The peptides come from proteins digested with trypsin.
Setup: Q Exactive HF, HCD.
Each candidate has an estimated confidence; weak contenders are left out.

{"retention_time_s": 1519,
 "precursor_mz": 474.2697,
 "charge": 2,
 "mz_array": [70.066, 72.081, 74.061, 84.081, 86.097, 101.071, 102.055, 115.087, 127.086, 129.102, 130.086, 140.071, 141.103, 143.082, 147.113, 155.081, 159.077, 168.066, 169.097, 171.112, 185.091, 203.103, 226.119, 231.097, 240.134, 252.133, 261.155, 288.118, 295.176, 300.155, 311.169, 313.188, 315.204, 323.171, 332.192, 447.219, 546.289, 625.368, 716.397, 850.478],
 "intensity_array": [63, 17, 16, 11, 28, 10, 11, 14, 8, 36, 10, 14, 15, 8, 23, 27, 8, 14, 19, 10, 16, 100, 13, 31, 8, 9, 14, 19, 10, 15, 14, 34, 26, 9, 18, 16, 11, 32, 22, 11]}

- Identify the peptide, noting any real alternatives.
  PGPAPAAAPAK
Conf.: 99%

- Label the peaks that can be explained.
  70.066 imm(P), 129.102 y1-18, 313.188 y7^2, 625.368 y7, 155.081 b2, 315.204 y3, 147.113 y1, 311.169 internal-APAA, 226.119 internal-GPA, 850.478 y10, 84.081 imm(K-17), 130.086 y1-17, 295.176 a4, 323.171 b4, 252.133 b3, 127.086 a2, 240.134 internal-APA

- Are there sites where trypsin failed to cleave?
  None present.